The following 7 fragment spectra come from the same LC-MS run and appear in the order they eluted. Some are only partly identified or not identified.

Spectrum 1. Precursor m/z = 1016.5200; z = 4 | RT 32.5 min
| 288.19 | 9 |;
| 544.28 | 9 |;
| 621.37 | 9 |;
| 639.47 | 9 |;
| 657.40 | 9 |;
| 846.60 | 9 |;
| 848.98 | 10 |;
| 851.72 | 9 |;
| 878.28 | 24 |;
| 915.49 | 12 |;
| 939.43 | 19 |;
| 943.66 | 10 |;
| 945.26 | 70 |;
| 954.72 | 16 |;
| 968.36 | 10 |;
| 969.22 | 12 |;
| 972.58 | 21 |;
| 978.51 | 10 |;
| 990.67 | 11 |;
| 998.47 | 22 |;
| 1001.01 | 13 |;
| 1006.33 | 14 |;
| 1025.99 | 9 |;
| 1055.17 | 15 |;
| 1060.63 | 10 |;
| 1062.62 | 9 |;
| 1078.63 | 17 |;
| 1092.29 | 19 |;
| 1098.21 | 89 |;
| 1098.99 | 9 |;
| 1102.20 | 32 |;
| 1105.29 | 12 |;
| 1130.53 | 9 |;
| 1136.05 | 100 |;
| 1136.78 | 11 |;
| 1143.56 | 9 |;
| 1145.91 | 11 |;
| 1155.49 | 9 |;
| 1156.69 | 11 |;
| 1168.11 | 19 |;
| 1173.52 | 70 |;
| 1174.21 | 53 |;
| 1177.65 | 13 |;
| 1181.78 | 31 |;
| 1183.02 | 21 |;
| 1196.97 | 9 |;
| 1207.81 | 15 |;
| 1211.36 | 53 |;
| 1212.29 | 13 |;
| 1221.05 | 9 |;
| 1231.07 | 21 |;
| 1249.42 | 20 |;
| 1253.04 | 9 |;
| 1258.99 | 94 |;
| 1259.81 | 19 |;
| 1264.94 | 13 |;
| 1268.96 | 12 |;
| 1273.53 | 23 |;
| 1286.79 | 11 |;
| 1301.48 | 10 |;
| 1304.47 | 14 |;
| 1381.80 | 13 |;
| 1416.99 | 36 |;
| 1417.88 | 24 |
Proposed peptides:
* STEIILLEDSKPGAASSPQTKENSQNKEAETFNLDIR selected as M+2 (confidence 35%)
* STEIILLEDSKPGAASSPQTKEN[+0.9840]SQNKEAETFNLDIR selected as M+1 (confidence 20%)
* STEIILLEDSKPGAASSPQTKENSQN[+0.9840]KEAETFNLDIR selected as M+1 (confidence 20%)
* STEIILLEDSKPGAASSPQTKENSQ[+0.9840]NKEAETFNLDIR selected as M+1 (confidence 5%)
* something else (confidence 20%)
The extra dalton could be deamidation or an isotope peak.
Labelled peaks, assuming the first: 1136.05 -> y31^3; 1258.99 -> b35^3; 1098.21 -> y30^3; 1173.52 -> y32^3; 945.26 -> y26^3; 1211.36 -> y33^3; 1416.99 -> y26^2; 1181.78 -> y20^2; 878.28 -> y7; 1078.63 -> y9; 1055.17 -> y29^3; 1207.81 -> y10; 1304.47 -> y23^2; 1268.96 -> y22^2; 639.47 -> b6-18; 544.28 -> b5; 288.19 -> y2; 657.40 -> b6

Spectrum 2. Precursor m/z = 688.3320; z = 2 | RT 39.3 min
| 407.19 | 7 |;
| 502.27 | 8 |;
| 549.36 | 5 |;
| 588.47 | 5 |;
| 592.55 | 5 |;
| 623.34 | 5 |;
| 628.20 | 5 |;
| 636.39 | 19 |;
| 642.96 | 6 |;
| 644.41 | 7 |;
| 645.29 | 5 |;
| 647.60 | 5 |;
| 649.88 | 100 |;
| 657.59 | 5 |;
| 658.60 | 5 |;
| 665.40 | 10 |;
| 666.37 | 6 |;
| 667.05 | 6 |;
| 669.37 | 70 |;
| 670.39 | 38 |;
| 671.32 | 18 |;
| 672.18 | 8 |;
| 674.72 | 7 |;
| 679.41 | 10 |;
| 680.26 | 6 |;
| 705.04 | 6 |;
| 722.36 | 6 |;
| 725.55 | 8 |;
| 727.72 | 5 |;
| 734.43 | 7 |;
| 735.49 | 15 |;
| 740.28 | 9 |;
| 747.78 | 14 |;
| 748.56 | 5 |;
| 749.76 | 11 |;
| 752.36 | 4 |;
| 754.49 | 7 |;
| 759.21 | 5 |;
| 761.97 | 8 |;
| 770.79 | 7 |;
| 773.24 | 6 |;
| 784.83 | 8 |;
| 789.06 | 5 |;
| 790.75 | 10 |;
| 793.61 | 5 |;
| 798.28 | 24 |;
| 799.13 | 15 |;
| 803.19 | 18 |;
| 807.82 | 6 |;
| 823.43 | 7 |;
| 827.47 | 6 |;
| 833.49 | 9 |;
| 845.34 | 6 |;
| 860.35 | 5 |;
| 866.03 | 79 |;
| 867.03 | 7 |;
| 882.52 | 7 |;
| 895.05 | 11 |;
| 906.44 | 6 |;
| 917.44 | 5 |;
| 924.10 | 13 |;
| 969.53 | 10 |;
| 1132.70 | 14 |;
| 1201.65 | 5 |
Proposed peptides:
* NEYSFVSQFVR (confidence 90%)
Labelled peaks: 636.39 -> y5; 735.49 -> y6; 1132.70 -> y9; 969.53 -> y8; 679.41 -> p-18^2; 740.28 -> b6; 882.52 -> y7; 407.19 -> b3; 722.36 -> b6-18; 827.47 -> b7; 623.34 -> b5-18; 1201.65 -> b10; 549.36 -> y4

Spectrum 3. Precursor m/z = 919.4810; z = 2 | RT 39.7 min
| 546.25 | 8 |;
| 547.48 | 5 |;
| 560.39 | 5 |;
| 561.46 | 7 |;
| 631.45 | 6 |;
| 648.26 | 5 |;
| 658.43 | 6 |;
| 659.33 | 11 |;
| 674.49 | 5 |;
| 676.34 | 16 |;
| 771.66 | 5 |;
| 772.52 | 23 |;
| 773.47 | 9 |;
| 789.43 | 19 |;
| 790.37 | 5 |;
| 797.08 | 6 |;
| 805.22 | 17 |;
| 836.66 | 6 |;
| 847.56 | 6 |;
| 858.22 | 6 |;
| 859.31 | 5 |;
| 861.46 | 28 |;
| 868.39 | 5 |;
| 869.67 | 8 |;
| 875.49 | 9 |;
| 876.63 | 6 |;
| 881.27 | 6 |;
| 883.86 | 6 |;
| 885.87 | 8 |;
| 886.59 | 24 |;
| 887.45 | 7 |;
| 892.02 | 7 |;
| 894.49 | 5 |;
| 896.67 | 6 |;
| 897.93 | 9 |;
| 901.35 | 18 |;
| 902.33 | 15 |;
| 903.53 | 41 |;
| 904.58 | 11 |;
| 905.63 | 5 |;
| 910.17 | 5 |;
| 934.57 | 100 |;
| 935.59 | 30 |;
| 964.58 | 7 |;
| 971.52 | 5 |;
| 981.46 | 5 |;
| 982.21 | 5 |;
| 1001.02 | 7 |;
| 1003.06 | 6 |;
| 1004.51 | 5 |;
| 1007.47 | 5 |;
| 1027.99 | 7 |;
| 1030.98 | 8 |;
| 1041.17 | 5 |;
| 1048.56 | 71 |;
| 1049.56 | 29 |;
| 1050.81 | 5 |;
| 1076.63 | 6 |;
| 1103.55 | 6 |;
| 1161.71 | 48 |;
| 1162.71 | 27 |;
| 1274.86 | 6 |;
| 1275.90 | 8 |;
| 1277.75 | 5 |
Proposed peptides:
* LDYGNILNPYNTQLAK selected as M+1 (confidence 90%)
Labelled peaks: 934.57 -> y8; 1048.56 -> y9; 1161.71 -> y10; 903.53 -> b8; 935.59 -> y8 isotope; 1049.56 -> y9 isotope; 1162.71 -> y10 isotope; 772.52 -> b7-17; 789.43 -> b7; 805.22 -> y14^2; 676.34 -> b6; 659.33 -> b6-17; 904.58 -> b8 isotope; 875.49 -> a8; 773.47 -> b7-17 isotope; 546.25 -> b5-17; 1274.86 -> y11; 658.43 -> b6-18; 790.37 -> b7 isotope; 560.39 -> y5; 674.49 -> y6; 1277.75 -> b11

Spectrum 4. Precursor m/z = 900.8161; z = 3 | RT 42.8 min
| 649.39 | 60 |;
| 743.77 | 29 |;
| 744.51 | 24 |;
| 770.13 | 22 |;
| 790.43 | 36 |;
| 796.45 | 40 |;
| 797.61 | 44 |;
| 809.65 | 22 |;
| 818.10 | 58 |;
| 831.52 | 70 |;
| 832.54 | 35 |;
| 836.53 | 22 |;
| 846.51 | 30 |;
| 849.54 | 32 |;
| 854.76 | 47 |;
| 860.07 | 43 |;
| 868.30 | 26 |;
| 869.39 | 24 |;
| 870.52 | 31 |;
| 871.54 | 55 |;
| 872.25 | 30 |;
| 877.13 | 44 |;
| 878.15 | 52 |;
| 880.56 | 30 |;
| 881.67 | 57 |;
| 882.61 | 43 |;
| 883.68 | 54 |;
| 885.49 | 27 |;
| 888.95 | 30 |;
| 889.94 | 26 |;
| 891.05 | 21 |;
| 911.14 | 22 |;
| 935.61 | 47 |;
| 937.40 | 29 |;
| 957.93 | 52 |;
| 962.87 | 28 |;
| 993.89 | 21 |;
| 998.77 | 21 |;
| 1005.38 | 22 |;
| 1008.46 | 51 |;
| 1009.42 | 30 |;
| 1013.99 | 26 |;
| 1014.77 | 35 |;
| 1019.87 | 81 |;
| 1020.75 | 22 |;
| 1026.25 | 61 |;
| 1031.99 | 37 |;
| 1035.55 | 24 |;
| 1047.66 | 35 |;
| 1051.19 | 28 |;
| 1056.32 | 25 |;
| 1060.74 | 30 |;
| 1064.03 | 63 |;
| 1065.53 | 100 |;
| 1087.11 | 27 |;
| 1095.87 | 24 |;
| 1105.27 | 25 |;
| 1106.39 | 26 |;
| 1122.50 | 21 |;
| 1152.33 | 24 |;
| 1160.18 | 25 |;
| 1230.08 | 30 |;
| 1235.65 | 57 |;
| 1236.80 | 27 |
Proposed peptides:
* LQFNAGQ[+0.9840]AKPGPALAGLGIVM[+15.9949]PEFTR (confidence 60%)
* LQFNAGQAKPGPALAGLGIVM[+15.9949]PEFTR selected as M+1 (confidence 20%)
* LQFN[+0.9840]AGQAKPGPALAGLGIVM[+15.9949]PEFTR (confidence 5%)
* something else (confidence 15%)
Labelled peaks, assuming the first: 1065.53 -> y9; 831.52 -> b8; 1064.03 -> y21^2; 649.39 -> y5; 1235.65 -> y11; 871.54 -> y17^2; 1008.46 -> y8; 935.61 -> y18^2; 796.45 -> y6; 832.54 -> b8 isotope; 1230.08 -> y24^2; 1009.42 -> y8 isotope; 1236.80 -> y11 isotope; 1035.55 -> y20^2; 809.65 -> b17-18^2

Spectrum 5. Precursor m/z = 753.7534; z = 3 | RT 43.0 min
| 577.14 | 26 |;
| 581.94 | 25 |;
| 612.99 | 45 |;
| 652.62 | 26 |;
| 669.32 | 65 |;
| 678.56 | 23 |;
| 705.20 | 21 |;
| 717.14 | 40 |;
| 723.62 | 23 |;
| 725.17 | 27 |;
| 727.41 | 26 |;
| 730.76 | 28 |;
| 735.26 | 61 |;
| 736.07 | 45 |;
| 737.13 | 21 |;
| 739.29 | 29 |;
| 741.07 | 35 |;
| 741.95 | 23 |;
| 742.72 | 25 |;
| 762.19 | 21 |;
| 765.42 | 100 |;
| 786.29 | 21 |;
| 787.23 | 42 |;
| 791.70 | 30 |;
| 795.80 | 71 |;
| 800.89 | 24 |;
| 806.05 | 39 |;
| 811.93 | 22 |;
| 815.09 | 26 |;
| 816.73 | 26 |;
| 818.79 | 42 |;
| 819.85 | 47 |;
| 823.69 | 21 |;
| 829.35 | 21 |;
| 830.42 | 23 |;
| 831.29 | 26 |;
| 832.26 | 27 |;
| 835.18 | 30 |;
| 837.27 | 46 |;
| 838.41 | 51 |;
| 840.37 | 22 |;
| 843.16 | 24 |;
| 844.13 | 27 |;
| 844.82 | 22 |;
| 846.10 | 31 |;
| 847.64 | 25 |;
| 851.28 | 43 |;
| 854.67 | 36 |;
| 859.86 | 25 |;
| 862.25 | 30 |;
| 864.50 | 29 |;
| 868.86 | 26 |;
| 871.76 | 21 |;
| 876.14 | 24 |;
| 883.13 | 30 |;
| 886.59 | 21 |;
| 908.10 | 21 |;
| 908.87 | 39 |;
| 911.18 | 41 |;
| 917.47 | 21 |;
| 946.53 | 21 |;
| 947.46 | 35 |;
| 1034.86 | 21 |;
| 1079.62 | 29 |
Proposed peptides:
* IKDALQPLSITNTVSEFNIR (confidence 65%)
* something else (confidence 35%)
Labelled peaks: 765.42 -> y6; 795.80 -> y14^2; 669.32 -> b6; 791.70 -> b15^2; 864.50 -> y7; 1079.62 -> y9 or b10

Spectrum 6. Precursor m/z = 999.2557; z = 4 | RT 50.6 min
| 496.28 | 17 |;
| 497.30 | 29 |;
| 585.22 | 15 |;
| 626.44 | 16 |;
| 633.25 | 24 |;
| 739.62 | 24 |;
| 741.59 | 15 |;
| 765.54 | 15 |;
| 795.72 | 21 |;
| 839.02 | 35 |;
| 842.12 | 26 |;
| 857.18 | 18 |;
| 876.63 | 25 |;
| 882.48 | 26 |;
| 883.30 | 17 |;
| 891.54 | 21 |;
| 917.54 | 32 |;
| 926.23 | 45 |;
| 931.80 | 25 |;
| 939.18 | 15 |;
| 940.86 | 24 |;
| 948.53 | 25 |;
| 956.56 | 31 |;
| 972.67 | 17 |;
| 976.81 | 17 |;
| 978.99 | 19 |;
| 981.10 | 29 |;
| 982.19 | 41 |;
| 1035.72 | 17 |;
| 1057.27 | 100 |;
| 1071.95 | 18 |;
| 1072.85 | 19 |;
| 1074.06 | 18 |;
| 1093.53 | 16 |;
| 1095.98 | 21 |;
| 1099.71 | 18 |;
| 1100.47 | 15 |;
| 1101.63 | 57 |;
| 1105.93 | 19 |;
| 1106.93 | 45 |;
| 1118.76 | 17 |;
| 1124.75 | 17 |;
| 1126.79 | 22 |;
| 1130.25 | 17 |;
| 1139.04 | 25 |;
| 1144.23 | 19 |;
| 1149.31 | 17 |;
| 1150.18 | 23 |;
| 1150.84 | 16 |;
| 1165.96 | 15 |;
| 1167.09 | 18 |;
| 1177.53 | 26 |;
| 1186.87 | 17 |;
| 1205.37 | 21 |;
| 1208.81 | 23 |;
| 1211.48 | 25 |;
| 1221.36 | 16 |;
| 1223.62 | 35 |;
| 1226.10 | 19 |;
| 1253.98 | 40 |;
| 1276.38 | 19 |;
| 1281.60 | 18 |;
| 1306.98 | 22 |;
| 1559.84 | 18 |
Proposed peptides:
* SFQTNIQNLRETDFSVDFSSSQTSLASQKIPFLTR selected as M+1 (confidence 70%)
* SFQTN[+0.9840]IQNLRETDFSVDFSSSQTSLASQKIPFLTR (confidence 5%)
* SFQTNIQN[+0.9840]LRETDFSVDFSSSQTSLASQKIPFLTR (confidence 5%)
* something else (confidence 20%)
The extra dalton could be deamidation or an isotope peak.
Labelled peaks, assuming the first: 1057.27 -> y19^2; 1101.63 -> y29^3; 926.23 -> y17^2; 1106.93 -> y20^2; 1253.98 -> y33^3; 839.02 -> y15^2; 1223.62 -> y22^2; 1177.53 -> y31^3; 633.25 -> y5; 1150.18 -> y21^2 or b20-18^2; 795.72 -> y14^2; 891.54 -> b15^2; 1071.95 -> b18^2; 1281.60 -> y23^2

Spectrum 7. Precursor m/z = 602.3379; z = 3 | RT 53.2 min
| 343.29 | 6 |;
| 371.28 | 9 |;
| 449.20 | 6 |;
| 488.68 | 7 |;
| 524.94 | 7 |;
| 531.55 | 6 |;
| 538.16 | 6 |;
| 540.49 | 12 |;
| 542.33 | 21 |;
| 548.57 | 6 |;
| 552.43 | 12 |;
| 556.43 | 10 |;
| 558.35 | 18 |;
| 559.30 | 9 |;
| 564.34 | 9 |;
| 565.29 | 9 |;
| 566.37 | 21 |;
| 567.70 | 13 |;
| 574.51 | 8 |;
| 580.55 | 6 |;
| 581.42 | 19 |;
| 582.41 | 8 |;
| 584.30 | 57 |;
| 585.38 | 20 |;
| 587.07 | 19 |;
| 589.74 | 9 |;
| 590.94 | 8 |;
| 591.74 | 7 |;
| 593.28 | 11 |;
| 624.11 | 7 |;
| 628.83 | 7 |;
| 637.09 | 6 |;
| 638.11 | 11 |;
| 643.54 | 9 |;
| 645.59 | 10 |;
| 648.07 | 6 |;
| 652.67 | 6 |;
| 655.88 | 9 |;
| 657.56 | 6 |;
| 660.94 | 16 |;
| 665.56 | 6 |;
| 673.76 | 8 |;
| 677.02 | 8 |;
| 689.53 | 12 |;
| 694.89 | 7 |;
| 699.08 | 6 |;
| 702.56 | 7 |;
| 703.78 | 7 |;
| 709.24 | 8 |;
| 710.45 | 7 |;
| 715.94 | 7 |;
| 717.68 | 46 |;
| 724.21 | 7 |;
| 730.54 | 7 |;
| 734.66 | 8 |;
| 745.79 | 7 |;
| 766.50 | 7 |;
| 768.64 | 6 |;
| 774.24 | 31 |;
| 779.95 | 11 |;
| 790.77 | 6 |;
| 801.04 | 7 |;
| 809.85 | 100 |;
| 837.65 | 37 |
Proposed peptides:
* SVAIIDKIYQDAIKN[+0.9840]I (confidence 80%)
* SVAIIDKIYQDAIKNI selected as M+1 (confidence 15%)
Labelled peaks, assuming the first: 809.85 -> y14^2; 717.68 -> y12^2; 837.65 -> b15^2; 774.24 -> y13^2; 542.33 -> y5-17; 566.37 -> b10^2; 581.42 -> b6-18; 779.95 -> b14^2; 371.28 -> b4; 582.41 -> b6-18 isotope; 715.94 -> b13^2

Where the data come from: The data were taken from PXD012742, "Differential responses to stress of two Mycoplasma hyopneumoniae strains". Species in the dataset: Mesomycoplasma hyopneumoniae J and Mesomycoplasma hyopneumoniae 7448. The sample: strain: 7448; treatment: control (no stress). Digestion: trypsin. Fragmentation: CID; instrument: LTQ Orbitrap Elite. The fragment scans are low resolution (about ±0.5 m/z).